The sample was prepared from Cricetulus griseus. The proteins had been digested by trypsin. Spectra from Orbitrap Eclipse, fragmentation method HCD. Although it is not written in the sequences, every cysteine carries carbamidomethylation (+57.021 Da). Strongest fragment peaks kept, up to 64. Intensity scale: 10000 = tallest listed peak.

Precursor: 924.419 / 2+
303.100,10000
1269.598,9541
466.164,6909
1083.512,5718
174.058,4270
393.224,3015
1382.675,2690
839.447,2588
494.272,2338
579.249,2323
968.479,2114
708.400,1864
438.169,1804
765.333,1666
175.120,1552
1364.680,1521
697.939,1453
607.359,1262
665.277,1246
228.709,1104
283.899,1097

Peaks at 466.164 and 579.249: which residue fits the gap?
The interval measures 113.085 and matches leucine or isoleucine (L/I), residue mass 113.084.

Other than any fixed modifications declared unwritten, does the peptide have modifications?
Yes (acetylation on the N-terminus).

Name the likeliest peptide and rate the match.
(ac)-MEYLWDEMTLTFAR (almost certain, 99%)

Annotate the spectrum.
mz,ion
175.120,y1
393.224,y3
494.272,y4
607.359,y5
708.400,y6
839.447,y7
968.479,y8
1083.512,y9
1269.598,y10
1382.675,y11
174.058,b1
303.100,b2
466.164,b3
579.249,b4
765.333,b5
1364.680,y11-H2O
438.169,a3